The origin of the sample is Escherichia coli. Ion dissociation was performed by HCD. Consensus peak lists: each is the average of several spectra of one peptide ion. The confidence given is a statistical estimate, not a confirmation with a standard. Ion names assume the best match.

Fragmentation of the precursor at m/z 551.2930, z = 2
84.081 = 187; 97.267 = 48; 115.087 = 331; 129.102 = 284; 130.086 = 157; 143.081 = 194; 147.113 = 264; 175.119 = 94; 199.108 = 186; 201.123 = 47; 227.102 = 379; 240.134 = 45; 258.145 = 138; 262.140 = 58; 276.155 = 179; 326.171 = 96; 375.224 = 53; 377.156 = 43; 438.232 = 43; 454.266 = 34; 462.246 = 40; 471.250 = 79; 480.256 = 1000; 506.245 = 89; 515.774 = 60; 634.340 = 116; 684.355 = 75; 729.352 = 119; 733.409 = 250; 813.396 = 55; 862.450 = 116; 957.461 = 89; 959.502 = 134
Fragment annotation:
mz,ion
147.113,y1
276.155,y2
506.245,y4
634.340,y5
733.409,y6
862.450,y7
959.502,y8
480.256,y8^2
515.774,y9^2
143.081,b2
240.134,b3
129.102,y1-18
130.086,y1-17
258.145,y2-18
471.250,y8-18^2
115.087,a2
199.108,internal PE-28
227.102,internal PE
326.171,internal PEV
454.266,internal PEVK
684.355,internal PEVKTE
84.081,Imm-K-17
Rank 1: AAPEVKTEEK (very high)
Formula: C47H80N12O18
Share of listed intensity explained: 86%
Protein: NAD(P) transhydrogenase subunit alpha (pntA, P07001)
Protein positions: 385-394
Order not shown by the fragments: T7-E8